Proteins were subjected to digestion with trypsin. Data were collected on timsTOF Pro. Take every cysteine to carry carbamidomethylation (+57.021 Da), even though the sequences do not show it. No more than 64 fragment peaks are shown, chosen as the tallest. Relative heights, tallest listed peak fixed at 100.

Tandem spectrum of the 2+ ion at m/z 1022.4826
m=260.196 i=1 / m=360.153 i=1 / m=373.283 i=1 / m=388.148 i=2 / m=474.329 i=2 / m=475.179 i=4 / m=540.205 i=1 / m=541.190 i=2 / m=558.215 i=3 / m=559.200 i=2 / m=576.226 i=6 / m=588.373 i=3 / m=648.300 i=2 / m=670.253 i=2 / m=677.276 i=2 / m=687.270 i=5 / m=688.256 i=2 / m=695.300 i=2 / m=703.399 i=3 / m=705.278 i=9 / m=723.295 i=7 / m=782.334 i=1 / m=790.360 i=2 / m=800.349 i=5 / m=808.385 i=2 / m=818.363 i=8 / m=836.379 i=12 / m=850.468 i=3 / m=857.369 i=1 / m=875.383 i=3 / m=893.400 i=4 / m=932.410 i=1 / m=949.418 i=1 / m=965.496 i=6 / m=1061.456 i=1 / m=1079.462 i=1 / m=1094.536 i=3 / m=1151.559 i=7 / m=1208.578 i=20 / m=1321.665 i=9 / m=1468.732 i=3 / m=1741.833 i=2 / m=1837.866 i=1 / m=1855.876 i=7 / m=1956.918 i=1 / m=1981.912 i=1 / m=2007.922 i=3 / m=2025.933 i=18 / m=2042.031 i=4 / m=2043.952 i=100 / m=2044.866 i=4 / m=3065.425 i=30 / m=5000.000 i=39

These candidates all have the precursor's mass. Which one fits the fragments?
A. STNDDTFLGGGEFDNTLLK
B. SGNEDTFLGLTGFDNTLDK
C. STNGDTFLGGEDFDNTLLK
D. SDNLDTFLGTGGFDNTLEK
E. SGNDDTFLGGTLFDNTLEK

C = STNGDTFLGGEDFDNTLLK. The b and y ion matches total 9 for A, 2 for B, 22 for C, 1 for D and 1 for E.

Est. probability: 0.99
Matched peaks:
  260.196 y2+
  360.153 b4+
  373.283 y3+
  388.148 int TNGD
  474.329 y4+
  475.179 b5+
  558.215 b6-H2O+
  559.200 b6-NH3+
  576.226 b6+
  588.373 y5+
  695.300 a7+
  703.399 y6+
  705.278 b7-H2O+
  723.295 b7+
  808.385 a8+
  818.363 b8-H2O+
  836.379 b8+
  850.468 y7+
  875.383 b9-H2O+
  893.400 b9+
  932.410 b10-H2O+
  965.496 y8+
  1061.456 b11-H2O+
  1079.462 b11+
  1094.536 y9+
  1151.559 y10+
  1208.578 y11+
  1321.665 y12+
  1468.732 y13+
  1741.833 y16+
  1837.866 y17-H2O+
  1855.876 y17+
  1956.918 y18+
  2043.952 parent+